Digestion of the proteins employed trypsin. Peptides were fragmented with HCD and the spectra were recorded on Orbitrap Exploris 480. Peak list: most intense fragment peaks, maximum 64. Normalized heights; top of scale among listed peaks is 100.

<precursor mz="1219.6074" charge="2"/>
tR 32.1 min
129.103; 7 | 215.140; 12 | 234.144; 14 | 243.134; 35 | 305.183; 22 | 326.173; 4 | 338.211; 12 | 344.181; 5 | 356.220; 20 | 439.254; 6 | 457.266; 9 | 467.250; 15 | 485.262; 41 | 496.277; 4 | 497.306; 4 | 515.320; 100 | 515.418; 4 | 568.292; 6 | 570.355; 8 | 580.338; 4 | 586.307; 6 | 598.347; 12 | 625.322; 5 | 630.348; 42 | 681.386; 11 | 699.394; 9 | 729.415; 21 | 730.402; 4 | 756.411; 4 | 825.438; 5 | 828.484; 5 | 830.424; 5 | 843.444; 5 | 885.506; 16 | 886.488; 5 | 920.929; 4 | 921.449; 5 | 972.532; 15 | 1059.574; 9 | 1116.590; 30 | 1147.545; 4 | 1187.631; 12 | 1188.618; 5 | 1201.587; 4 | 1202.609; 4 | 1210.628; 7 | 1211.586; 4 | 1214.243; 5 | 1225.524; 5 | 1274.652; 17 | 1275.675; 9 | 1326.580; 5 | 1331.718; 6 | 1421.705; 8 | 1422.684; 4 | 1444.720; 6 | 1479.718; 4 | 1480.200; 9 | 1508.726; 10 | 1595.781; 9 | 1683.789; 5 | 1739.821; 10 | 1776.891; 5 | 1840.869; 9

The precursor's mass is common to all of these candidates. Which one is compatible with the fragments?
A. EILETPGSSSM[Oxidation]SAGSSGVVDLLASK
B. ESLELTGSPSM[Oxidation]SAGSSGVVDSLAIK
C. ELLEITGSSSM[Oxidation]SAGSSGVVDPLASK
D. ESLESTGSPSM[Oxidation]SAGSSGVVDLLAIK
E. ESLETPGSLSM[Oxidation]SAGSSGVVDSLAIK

Option C. Matched b and y ions per candidate: 6 for A, 0 for B, 25 for C, 0 for D and 0 for E.

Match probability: 99%
Annotation: 234.14 y2, 305.18 y3, 515.32 y5, 630.35 y6, 729.42 y7, 828.48 y8, 885.51 y9, 972.53 y10, 1059.57 y11, 1116.59 y12, 1187.63 y13, 1274.65 y14, 1421.71 y15, 1508.73 y16, 1595.78 y17, 1739.82 y19, 1840.87 y20, 920.93 y20^2+, 243.13 b2, 356.22 b3, 485.26 b4, 598.35 b5, 699.39 b6, 756.41 b7, 843.44 b8, 129.10 y1-18, 497.31 y5-18, 338.21 b3-18, 467.25 b4-18, 580.34 b5-18, 681.39 b6-18, 825.44 b8-18, 215.14 a2, 457.27 a4, 570.36 a5, 326.17 internal DPL, 344.18 internal EIT